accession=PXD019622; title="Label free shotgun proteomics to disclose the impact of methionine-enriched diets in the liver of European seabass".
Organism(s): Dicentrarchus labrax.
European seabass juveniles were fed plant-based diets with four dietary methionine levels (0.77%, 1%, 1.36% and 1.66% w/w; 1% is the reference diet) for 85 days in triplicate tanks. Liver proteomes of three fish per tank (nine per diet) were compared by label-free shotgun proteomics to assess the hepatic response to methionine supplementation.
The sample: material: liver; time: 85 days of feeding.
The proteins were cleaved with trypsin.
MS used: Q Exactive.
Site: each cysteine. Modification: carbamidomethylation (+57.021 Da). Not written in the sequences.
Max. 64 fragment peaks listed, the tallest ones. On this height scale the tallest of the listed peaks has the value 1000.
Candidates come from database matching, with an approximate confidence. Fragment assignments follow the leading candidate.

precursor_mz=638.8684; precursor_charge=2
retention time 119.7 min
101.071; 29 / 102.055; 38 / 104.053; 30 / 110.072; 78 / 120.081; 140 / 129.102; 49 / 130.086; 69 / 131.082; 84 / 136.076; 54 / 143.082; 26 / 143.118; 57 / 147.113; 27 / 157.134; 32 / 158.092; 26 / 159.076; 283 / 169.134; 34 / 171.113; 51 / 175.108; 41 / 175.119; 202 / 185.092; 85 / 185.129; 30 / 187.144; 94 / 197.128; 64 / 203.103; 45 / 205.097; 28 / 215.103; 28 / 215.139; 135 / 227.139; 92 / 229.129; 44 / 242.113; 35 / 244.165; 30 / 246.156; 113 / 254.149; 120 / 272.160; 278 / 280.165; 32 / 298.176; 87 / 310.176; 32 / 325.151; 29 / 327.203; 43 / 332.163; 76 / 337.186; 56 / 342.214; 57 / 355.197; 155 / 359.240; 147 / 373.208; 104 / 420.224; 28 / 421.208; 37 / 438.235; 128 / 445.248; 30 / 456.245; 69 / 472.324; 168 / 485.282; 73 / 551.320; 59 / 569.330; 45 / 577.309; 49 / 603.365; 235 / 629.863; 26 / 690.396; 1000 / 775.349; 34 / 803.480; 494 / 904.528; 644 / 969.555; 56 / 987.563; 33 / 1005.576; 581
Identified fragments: 175.119 y1 +R, 246.156 y2 +A, 359.240 y3 +L, 472.324 y4 +I, 603.365 y5 +M, 690.396 y6 +S, 803.480 y7 +L, 904.528 y8 +T, 1005.576 y9 +T, 159.076 b2 +TG, 272.160 b3 +L, 373.208 b4 +T, 158.092 y1-NH3, 229.129 y2-NH3, 342.214 y3-NH3, 337.186 y6-NH3²⁺, 987.563 y9-H2O, 551.320 y10-NH3²⁺, 254.149 b3-H2O, 355.197 b4-H2O, 456.245 b5-H2O, 569.330 b6-H2O, 131.082 a2, 244.165 a3, 629.863 p-H2O²⁺, 143.118 internal GL-CO, 157.134 internal LA-CO, 171.113 internal GL, 175.108 internal TT-CO, 185.092 internal TT-H2O, 185.129 internal LA, 187.144 internal LT-CO, 197.128 internal LT-H2O, 203.103 internal TT, 215.139 internal LT, 332.163 internal LSM, 445.248 internal LSMI, 104.053 imm M
Interpretation: TGLTTLSMILAR (99%)
Calculated mass: 1275.7221 Da; Precursor error: +0.1 ppm; Cleavages seen: 10 of 11; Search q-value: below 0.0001; Protein's organism: Dicentrarchus labrax; Measured neutral mass: 1275.722 Da; Residues whose order the peaks leave open: T1-G2